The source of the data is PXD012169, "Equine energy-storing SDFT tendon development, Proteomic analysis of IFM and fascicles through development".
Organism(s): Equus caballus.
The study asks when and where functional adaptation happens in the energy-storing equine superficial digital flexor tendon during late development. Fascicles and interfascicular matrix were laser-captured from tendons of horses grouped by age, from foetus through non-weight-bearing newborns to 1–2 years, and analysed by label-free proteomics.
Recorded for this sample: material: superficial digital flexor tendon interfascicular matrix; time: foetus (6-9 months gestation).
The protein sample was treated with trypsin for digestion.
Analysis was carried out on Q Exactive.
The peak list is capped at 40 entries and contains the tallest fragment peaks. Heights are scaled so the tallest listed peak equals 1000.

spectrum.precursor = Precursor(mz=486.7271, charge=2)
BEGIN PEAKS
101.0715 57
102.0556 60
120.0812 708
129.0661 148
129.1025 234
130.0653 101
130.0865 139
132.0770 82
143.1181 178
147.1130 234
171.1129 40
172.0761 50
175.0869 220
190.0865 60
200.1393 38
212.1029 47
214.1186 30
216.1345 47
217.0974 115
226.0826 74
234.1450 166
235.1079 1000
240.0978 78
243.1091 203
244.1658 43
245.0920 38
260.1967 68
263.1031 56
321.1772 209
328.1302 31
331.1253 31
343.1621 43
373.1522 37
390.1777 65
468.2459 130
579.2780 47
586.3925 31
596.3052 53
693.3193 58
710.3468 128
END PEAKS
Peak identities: [(101.0715, "immonium Q"), (120.0812, "immonium F"), (129.1025, "y1-H2O+"), (130.0865, "y1-NH3+"), (147.1130, "y1+"), (216.1345, "y2-H2O+"), (234.1450, "y2+"), (235.1079, "a2+"), (243.1091, "internal NQ"), (245.0920, "b2-H2O+"), (263.1031, "b2+"), (321.1772, "y3+"), (390.1777, "internal FNQ"), (468.2459, "y4+"), (579.2780, "y5-NH3+"), (596.3052, "y5+"), (693.3193, "y6-NH3+"), (710.3468, "y6+")]
Peptide candidates:
1) DFNQFSSK - 99%
Modifications: none
Precursor mass error: +4.9 ppm
Share of listed intensity explained: 69%
Cleavages seen: 6 of 7
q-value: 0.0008
Protein: Alpha-fetoprotein (AFP, P49066)
Position in protein: 338-345
Residues the ladder does not order: D1-F2